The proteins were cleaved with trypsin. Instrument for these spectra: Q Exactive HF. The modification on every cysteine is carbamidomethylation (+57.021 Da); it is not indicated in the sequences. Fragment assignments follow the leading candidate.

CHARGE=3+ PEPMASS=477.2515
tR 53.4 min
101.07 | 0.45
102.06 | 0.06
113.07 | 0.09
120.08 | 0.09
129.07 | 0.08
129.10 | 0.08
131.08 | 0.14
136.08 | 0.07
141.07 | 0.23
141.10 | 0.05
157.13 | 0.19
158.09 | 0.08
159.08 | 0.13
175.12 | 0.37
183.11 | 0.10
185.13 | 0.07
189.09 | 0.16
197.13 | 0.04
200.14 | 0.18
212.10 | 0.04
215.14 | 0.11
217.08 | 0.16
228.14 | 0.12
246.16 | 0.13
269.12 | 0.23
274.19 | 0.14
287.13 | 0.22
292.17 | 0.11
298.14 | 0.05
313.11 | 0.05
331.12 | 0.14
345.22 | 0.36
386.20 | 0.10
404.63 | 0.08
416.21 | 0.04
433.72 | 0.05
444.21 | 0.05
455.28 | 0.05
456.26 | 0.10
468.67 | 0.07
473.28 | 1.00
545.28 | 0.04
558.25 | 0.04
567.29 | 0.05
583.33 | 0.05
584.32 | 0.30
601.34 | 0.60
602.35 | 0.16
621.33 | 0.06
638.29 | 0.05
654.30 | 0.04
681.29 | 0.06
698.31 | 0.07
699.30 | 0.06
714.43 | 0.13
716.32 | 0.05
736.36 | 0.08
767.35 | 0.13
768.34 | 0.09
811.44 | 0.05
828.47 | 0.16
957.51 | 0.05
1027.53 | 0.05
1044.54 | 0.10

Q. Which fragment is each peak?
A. y1 +R = 175.12, y2 +V = 274.19, y3 +A = 345.22, y4 +Q = 473.28, y5 +Q = 601.34, y6 +L = 714.43, y7 +N = 828.47, y8 +E = 957.51, y9 +S = 1044.54, b2 +GT = 159.08, b3 +Q = 287.13, b4 +V = 386.20, b7 +SEN = 716.32, y1-NH3 = 158.09, y4-NH3 = 456.26, y5-NH3 = 584.32, y7-NH3 = 811.44, b2-H2O = 141.07, b3-H2O = 269.12, b7-H2O = 698.31, b7-NH3 = 699.30, a2 = 131.08, internal SE-CO = 189.09, internal SE = 217.08, internal SEN-H2O = 313.11, internal SEN = 331.12, internal TQVS = 416.21, internal QVSE = 444.21, imm. Q = 101.07, imm. E = 102.06

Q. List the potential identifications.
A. {"GTQVSENLQQAVR": 0.99}